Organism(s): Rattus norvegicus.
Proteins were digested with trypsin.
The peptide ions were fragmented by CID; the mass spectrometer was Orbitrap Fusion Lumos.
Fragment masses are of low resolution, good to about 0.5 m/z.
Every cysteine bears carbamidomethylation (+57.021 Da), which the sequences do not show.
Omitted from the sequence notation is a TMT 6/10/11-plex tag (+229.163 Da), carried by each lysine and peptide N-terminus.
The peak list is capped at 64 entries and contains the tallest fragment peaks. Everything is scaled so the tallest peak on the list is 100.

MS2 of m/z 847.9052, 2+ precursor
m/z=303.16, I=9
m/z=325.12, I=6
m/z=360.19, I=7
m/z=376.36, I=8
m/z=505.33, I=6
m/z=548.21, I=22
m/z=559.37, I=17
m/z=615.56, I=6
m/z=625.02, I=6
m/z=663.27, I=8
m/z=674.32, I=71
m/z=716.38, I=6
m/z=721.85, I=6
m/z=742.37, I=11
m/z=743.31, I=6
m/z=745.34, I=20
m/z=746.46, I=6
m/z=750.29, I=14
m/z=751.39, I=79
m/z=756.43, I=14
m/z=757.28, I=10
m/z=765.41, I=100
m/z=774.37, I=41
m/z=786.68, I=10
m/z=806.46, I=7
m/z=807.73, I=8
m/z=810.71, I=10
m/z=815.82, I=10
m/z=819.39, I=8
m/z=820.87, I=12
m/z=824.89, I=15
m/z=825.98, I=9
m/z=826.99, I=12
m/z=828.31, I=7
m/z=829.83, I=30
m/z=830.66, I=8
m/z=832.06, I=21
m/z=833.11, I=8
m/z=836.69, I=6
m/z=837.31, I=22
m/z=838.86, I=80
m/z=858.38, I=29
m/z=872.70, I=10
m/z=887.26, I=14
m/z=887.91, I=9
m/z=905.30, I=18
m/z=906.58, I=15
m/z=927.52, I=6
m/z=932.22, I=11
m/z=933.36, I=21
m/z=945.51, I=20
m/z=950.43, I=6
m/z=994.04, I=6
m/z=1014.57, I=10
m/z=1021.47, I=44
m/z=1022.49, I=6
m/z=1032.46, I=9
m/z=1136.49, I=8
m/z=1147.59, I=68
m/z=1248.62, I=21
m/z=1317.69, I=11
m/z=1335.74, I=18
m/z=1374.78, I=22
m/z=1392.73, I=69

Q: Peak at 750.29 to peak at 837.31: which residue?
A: The peaks are 87.02 apart, matching serine (S) with residue mass 87.03.

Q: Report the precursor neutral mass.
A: The neutral mass is 1693.796 Da, from (m/z − 1.00728) × 2.

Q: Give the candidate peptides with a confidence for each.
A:
1) SLEDALSSDTSGHF (confidence 0.99)

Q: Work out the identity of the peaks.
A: 303.16 y2; 360.19 y3; 548.21 y5; 663.27 y6; 750.29 y7; 837.31 y8; 950.43 y9; 1021.47 y10; 1136.49 y11; 559.37 b3; 674.32 b4; 745.34 b5; 858.38 b6; 945.51 b7; 1032.46 b8; 1147.59 b9; 1248.62 b10; 1335.74 b11; 1392.73 b12; 765.41 b13++; 819.39 y8-H2O; 927.52 b7-H2O; 1014.57 b8-H2O; 1317.69 b11-H2O; 838.86 p-H2O++; 746.46 b5 iso1; 1022.49 y10 iso1

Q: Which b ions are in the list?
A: b3, b4, b5, b6, b7, b8, b9, b10, b11, b12 and b13.

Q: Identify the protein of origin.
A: Annexin A6 (Anxa6, P48037), residues 484 to 497 (shared; other genes: 1).

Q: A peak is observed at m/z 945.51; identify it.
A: Identity of m/z 945.51: b7 - the first 7 residues (SLEDALS), charge 1+.

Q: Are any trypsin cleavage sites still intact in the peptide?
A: The peptide contains none.